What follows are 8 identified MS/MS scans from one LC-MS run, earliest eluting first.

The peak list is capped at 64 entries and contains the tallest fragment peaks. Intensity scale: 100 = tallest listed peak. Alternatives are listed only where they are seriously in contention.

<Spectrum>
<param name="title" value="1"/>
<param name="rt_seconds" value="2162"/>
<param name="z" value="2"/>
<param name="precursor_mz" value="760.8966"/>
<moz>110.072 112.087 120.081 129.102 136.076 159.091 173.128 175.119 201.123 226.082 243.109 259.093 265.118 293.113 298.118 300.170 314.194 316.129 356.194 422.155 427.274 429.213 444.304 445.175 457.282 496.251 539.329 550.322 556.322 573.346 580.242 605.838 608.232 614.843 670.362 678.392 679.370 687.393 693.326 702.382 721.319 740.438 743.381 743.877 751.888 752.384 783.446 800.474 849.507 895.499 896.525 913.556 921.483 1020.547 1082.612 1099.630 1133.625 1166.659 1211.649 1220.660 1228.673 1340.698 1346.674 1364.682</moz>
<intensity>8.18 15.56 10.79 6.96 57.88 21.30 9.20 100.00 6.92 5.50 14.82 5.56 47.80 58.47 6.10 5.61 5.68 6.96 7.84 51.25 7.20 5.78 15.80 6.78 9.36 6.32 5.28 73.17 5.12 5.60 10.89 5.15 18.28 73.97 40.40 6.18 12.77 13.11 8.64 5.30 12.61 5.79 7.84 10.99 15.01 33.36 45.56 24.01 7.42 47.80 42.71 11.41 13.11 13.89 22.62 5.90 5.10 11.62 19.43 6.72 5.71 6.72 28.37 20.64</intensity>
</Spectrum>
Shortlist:
1) YEEWLLNEIRR - 99%
PTMs: none
Calculated monoisotopic mass: 1519.7783 Da
Mass error: +0.2 ppm
Bonds covered: 9 of 10
Fragment ions: 175.119 -> y1 | 614.843 -> y9 2+ | 550.322 -> y8 2+ | 293.113 -> b2 | 136.076 -> imm. Y | 422.155 -> b3 | 265.118 -> a2 | 783.446 -> y6-NH3 | 896.525 -> y7-NH3 | 670.362 -> y5-NH3 | 752.384 -> prec-NH3 2+ | 1346.674 -> b10 | 800.474 -> y6 | 1082.612 -> y8-NH3 | 159.091 -> imm. W | 1211.649 -> y9-NH3 | 608.232 -> b4 | 444.304 -> y3 | 112.087 -> imm. R-NH3 | 751.888 -> prec-H2O 2+ | 687.393 -> y5 | 679.370 -> y10 2+ | 721.319 -> b5 | 913.556 -> y7 | 580.242 -> a4 | 457.282 -> y7 2+ | 693.326 -> a5 | 427.274 -> y3-NH3 | 316.129 -> internal EW | 445.175 -> internal EEW | 1340.698 -> y10-NH3 | 298.118 -> internal EW-H2O | 1099.630 -> y8 | 429.213 -> internal EWL | 1228.673 -> y9 | 314.194 -> y2-NH3 | 300.170 -> internal WL | 573.346 -> y4 | 259.093 -> internal EE | 605.838 -> y9-H2O 2+ | 556.322 -> y4-NH3

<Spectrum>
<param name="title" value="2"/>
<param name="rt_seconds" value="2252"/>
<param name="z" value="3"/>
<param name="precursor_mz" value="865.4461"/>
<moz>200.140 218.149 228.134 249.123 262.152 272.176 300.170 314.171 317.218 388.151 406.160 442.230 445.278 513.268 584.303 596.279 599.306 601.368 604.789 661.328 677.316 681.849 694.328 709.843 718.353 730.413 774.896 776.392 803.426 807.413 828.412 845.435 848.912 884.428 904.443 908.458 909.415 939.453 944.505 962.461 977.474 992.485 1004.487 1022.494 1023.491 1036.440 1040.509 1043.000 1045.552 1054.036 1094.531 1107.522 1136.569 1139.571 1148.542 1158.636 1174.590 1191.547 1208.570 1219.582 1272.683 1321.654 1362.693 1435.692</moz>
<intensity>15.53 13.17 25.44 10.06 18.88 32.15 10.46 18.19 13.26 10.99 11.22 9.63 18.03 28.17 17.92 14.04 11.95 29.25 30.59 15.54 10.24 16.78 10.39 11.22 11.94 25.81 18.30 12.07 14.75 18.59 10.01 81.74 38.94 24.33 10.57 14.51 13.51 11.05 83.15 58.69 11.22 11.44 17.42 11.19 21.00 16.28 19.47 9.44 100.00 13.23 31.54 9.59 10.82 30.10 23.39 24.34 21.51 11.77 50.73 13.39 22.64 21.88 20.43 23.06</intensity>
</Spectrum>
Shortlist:
1) WIQEHLTDANLNLTVDEGVQVAK with an M+1 precursor - 90%
PTMs: none
Calculated monoisotopic mass: 2592.3184 Da
Bonds covered: 17 of 22
Protein: General transcription and DNA repair factor IIH helicase subunit XPD (ERCC2, P18074)
Fragment ions: 1045.552 -> y10 | 944.505 -> y9 | 845.435 -> y8 | 1208.570 -> b10 | 272.176 -> a2 | 1094.531 -> b9 | 604.789 -> b10 2+ | 601.368 -> y6 | 730.413 -> y7 | 228.134 -> internal NL | 1158.636 -> y11 | 1435.692 -> b12 | 1272.683 -> y12 | 1321.654 -> b11 | 1023.491 -> b8 | 807.413 -> b6 | 774.896 -> b13 2+ | 445.278 -> y4 | 661.328 -> b11 2+ | 200.140 -> y2-H2O | 908.458 -> b7 | 596.279 -> b10-NH3 2+ | 317.218 -> y3 | 218.149 -> y2 | 718.353 -> b12 2+ | 1191.547 -> b10-NH3 | 709.843 -> b12-NH3 2+ | 300.170 -> b2 | 694.328 -> b5 | 828.412 -> y8-NH3

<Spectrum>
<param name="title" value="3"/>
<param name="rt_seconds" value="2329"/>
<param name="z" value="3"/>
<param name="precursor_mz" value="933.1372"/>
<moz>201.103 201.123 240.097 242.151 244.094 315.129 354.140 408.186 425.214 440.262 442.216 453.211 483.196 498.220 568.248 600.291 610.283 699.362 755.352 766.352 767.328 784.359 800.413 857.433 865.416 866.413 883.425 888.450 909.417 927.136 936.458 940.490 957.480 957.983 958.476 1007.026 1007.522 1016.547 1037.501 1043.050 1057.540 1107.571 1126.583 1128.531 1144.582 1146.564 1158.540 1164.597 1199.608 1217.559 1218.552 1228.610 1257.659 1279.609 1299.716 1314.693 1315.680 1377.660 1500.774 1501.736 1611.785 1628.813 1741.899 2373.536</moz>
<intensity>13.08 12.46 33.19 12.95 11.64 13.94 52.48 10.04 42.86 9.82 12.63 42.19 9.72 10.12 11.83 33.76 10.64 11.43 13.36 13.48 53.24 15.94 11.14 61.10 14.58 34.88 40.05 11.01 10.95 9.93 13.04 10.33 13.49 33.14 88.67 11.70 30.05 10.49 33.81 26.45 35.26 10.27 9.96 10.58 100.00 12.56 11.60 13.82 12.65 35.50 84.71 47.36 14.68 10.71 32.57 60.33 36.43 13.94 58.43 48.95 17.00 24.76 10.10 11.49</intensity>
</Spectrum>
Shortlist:
1) QQNVDQAVATLQGEGLSVTGTVC[Carbamidomethyl]HVGK with an M+1 precursor - 90%
PTMs: carbamidomethylation on C23
Calculated monoisotopic mass: 2795.3872 Da
Bonds covered: 15 of 26
Fragment ions: 1144.582 -> y11 | 958.476 -> y9 | 857.433 -> y8 | 1314.693 -> y13 | 1500.774 -> y15 | 767.328 -> b7-NH3 | 354.140 -> b3-NH3 | 453.211 -> b4-NH3 | 883.425 -> b8 | 1057.540 -> y10 | 866.413 -> b8-NH3 | 1037.501 -> b10-H2O | 600.291 -> y5 | 240.097 -> b2-NH3 | 957.983 -> y19 2+ 13C | 1007.522 -> y20 2+ 13C | 1628.813 -> y16 | 1611.785 -> y16-NH3 | 784.359 -> b7 | 1257.659 -> y12 | 865.416 -> b8-H2O | 315.129 -> internal DQA | 957.480 -> y19 2+ | 766.352 -> b7-H2O | 936.458 -> b9-H2O | 242.151 -> internal LQ | 201.123 -> internal LS | 1007.026 -> y20 2+ | 244.094 -> internal DQ | 699.362 -> y6 | 800.413 -> y7 | 1279.609 -> b12-NH3 | 1741.899 -> y17 | 1126.583 -> y11-H2O | 927.136 -> prec-NH3 3+ | 440.262 -> y4

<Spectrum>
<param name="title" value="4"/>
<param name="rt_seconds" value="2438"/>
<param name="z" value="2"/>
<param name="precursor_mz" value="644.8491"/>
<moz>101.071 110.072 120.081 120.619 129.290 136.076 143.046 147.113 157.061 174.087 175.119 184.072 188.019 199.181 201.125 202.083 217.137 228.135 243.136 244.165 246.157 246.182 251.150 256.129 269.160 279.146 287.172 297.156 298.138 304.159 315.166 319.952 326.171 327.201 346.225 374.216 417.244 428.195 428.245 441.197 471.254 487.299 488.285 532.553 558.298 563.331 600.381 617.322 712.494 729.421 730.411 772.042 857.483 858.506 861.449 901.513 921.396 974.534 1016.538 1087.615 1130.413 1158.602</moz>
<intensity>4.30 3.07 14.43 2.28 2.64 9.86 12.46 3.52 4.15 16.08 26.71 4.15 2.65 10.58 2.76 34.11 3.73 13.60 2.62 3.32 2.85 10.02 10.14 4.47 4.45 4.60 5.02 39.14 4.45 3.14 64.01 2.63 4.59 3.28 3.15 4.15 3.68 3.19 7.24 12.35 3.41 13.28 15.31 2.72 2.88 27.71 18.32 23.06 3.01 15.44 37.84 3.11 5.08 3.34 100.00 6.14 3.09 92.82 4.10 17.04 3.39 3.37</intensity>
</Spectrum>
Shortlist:
1) NSIIMLEALER - 99%
PTMs: none
Calculated monoisotopic mass: 1287.6857 Da
Mass error: -1.6 ppm
Bonds covered: 9 of 10
Fragment ions: 861.449 -> y7 | 974.534 -> y8 | 315.166 -> b3 | 297.156 -> b3-H2O | 730.411 -> y6 | 202.083 -> b2 | 175.119 -> y1 | 617.322 -> y5 | 1087.615 -> y9 | 174.087 -> a2 | 488.285 -> y4 | 428.245 -> b4 | 287.172 -> a3 | 298.138 -> b3-NH3 | 184.072 -> b2-H2O | 417.244 -> y3 | 471.254 -> y4-NH3 | 304.159 -> y2 | 201.125 -> internal SI | 243.136 -> internal LE

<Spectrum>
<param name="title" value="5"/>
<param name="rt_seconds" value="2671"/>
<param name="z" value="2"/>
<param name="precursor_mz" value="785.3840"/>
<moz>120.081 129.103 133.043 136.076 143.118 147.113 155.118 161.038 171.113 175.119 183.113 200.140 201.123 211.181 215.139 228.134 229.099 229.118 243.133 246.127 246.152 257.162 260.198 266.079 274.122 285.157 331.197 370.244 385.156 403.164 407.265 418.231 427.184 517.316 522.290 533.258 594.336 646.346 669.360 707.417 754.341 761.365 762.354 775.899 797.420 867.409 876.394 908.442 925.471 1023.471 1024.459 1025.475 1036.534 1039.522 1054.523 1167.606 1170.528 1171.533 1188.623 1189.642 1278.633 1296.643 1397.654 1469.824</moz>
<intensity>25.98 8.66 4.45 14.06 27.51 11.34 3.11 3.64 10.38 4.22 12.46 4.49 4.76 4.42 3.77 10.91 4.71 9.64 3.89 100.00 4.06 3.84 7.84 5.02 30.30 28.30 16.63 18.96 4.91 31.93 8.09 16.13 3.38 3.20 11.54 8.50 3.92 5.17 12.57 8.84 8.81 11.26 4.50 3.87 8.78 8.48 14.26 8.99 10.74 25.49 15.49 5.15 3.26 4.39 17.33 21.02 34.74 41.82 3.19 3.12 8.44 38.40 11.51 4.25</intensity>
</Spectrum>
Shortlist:
1) C[Carbamidomethyl]IELEQQFDFLK - 99%
PTMs: carbamidomethylation on C1
Calculated monoisotopic mass: 1568.7545 Da
Mass error: -0.7 ppm
Bonds covered: 10 of 11
Protein: Dr1-associated corepressor (DRAP1, Q14919)
Fragment ions: 246.127 -> a2 | 1296.643 -> y10 | 403.164 -> b3 | 274.122 -> b2 | 120.081 -> imm. F | 1167.606 -> y9 | 1054.523 -> y8 | 669.360 -> y5 | 522.290 -> y4 | 147.113 -> y1 | 925.471 -> y7 | 908.442 -> y7-NH3 | 797.420 -> y6 | 129.103 -> y1-H2O | 1278.633 -> y10-H2O | 407.265 -> y3 | 260.198 -> y2 | 385.156 -> b3-H2O | 133.043 -> a1 | 243.133 -> internal IE | 215.139 -> internal IE-CO
Likely co-fragmented peptide: GIGGIFFDDLDSPSK [z=2] - 171.113 -> b2 | 228.134 -> b3 | 285.157 -> b4 | 331.197 -> y3 | 418.231 -> y4 | 533.258 -> y5 | 761.365 -> y7 | 876.394 -> y8 | 1170.528 -> y10 | 1397.654 -> y13

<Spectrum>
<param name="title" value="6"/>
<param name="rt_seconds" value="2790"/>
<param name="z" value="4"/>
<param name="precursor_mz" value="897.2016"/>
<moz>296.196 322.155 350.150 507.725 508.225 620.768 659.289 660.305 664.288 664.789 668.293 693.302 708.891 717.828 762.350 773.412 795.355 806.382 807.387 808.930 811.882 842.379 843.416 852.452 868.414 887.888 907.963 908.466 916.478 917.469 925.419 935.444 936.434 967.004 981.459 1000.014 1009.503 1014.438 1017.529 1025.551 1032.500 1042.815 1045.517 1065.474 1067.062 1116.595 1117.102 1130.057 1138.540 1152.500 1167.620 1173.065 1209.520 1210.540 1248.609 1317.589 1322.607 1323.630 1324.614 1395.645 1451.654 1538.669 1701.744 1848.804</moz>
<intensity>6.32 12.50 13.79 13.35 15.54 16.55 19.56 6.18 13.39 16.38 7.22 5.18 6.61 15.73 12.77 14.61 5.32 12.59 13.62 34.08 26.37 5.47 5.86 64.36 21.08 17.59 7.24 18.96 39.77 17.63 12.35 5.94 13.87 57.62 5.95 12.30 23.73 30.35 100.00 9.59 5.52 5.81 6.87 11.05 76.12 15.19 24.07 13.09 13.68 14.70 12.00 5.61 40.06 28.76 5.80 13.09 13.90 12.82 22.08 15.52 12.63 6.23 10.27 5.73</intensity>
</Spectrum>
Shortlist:
1) YWSQQIEESTTVVTTQSAEVGAAETTLTELRR with an M+1 precursor - 90%
PTMs: none
Calculated monoisotopic mass: 3583.7642 Da
Bonds covered: 12 of 31
Protein: Keratin, type I cytoskeletal 18 (KRT18, P05783)
Fragment ions: 1017.529 -> y19 2+ | 1067.062 -> y20 2+ | 852.452 -> y16 2+ | 967.004 -> y18 2+ | 916.478 -> y17 2+ | 808.930 -> y15 2+ | 1117.102 -> y21 2+ 13C | 908.466 -> y17-NH3 2+ 13C | 1116.595 -> y21 2+ | 773.412 -> y14 2+ | 350.150 -> b2 | 807.387 -> b6 13C | 806.382 -> b6 | 322.155 -> a2 | 907.963 -> y17-NH3 2+ | 708.891 -> y13 2+ | 693.302 -> b5

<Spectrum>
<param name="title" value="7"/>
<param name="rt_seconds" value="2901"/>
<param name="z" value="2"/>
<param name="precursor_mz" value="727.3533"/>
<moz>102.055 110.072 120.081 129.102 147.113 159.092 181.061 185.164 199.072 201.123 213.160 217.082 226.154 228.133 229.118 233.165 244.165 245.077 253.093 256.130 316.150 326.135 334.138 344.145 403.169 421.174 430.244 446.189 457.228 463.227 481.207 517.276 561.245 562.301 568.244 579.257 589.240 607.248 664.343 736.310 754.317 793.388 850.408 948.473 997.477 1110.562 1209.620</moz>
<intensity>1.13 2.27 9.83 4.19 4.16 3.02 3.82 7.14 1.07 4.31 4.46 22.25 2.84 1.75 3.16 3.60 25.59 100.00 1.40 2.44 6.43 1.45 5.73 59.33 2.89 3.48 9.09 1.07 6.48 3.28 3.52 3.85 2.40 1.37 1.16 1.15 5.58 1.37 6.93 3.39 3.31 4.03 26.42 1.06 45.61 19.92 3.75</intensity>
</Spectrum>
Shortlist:
1) DEVIFGEFSWPK - 99%
PTMs: none
Calculated monoisotopic mass: 1452.6925 Da
Mass error: -0.3 ppm
Bonds covered: 10 of 11
Protein: Parafibromin (CDC73, Q6P1J9)
Fragment ions: 245.077 -> b2 | 344.145 -> b3 | 997.477 -> y8 | 850.408 -> y7 | 244.165 -> y2 | 217.082 -> a2 | 1110.562 -> y9 | 120.081 -> imm. F | 430.244 -> y3 | 185.164 -> internal VI-CO | 664.343 -> y5 | 457.228 -> b4 | 316.150 -> a3 | 334.138 -> internal FGE | 213.160 -> internal VI | 201.123 -> internal EV-CO | 129.102 -> y1-H2O | 147.113 -> y1 | 793.388 -> y6 | 517.276 -> y4 | 1209.620 -> y10 | 481.207 -> internal FGEF | 421.174 -> internal GEFS | 229.118 -> internal EV | 159.092 -> imm. W | 226.154 -> y2-H2O | 326.135 -> b3-H2O | 102.055 -> imm. E

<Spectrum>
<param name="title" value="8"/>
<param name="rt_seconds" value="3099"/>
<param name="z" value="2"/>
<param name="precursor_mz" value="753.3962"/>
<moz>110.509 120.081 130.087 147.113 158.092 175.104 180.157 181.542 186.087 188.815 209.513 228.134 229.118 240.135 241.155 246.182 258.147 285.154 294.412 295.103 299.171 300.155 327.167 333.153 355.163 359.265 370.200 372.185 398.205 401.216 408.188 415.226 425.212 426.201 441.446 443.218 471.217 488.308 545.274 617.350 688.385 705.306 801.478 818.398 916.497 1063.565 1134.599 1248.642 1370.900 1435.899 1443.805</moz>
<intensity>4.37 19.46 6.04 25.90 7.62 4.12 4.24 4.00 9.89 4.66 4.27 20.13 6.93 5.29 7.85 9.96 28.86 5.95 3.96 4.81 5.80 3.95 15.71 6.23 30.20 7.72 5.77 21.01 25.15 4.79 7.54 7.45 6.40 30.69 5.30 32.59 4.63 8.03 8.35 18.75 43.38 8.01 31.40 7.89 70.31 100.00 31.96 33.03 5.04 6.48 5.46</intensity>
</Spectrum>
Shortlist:
1) SGLNAFDIAEELVK - 99%
PTMs: none
Calculated monoisotopic mass: 1504.7773 Da
Mass error: +0.3 ppm
Bonds covered: 11 of 13
Protein: Methyl-CpG-binding domain protein 3 (MBD3, O95983)
Fragment ions: 1063.565 -> y9 | 916.497 -> y8 | 688.385 -> y6 | 1248.642 -> y11 | 443.218 -> b5 | 1134.599 -> y10 | 801.478 -> y7 | 426.201 -> b5-NH3 | 355.163 -> b4-NH3 | 258.147 -> b3 | 147.113 -> y1 | 372.185 -> b4 | 228.134 -> internal LN | 120.081 -> imm. F | 617.350 -> y5 | 246.182 -> y2 | 186.087 -> internal NA | 488.308 -> y4 | 705.306 -> b7 | 818.398 -> b8 | 359.265 -> y3 | 158.092 -> internal NA-CO | 415.226 -> a5 | 229.118 -> internal DI | 425.212 -> b5-H2O | 333.153 -> internal NAF | 130.087 -> y1-NH3 | 285.154 -> internal GLN | 299.171 -> internal LNA | 240.135 -> b3-H2O | 300.155 -> internal DIA

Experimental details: Organism of origin: Homo sapiens. Sample conditions: run type: fraction series; strain: Hep3B; material: cells; health: hepatocellular carcinoma; method: Q Exactive, data-dependent LC-MS/MS; fraction: fraction 8. Fragmentation = HCD.